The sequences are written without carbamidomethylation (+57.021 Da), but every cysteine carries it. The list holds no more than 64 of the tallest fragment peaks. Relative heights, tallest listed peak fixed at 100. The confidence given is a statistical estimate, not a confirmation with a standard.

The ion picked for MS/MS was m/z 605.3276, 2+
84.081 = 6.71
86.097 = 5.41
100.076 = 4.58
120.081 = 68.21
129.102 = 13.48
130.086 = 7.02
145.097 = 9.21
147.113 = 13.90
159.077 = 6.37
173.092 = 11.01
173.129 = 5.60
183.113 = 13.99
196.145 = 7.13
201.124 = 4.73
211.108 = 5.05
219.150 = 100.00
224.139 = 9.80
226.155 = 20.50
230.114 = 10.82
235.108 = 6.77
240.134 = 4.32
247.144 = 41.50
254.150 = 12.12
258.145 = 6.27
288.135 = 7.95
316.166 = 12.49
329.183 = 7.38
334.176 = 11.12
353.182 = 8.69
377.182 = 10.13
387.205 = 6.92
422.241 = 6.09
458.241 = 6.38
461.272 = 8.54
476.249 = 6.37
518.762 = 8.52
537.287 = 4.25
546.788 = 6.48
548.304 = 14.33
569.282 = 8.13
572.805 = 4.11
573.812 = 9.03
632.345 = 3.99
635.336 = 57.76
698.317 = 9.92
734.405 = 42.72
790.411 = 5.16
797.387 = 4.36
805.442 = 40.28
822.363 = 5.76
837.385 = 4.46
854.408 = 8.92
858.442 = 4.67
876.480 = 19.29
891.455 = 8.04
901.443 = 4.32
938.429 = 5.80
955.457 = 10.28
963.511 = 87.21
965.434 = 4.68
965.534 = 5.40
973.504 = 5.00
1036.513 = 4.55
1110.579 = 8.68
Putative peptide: VFSAAVSSGGSIK
Assignment confidence: 99%
Modified residues: none
Calculated monoisotopic mass: 1208.6401 Da
Precursor error: +0.5 ppm
Protein: Aspartate--tRNA(Asp/Asn) ligase (aspS, P73851)
Organism: Synechocystis sp.
Interpreted peaks:
84.08 immonium K-NH3
86.10 immonium L/I
120.08 immonium F
129.10 y1-H2O
130.09 y1-NH3
147.11 y1
159.08 internal SA
173.13 internal SI-CO
183.11 internal SI-H2O
201.12 internal SI
219.15 a2
230.11 internal SAA
235.11 internal FS
240.13 internal AVS-H2O
247.14 b2
258.15 internal AVS
316.17 b3-H2O
329.18 internal SAAV
334.18 b3
377.18 internal FSAA
387.21 b4-H2O
458.24 b5-H2O
461.27 y5
476.25 b5
546.79 y12-H2O++
548.30 y6
635.34 y7
734.41 y8
805.44 y9
876.48 y10
963.51 y11
1110.58 y12

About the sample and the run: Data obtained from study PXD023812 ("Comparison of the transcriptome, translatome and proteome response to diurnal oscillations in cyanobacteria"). Species of origin: Synechocystis sp. PCC 6803 substr. GT-I. Protease for the digest: trypsin. Data were collected with HCD fragmentation on Q Exactive HF.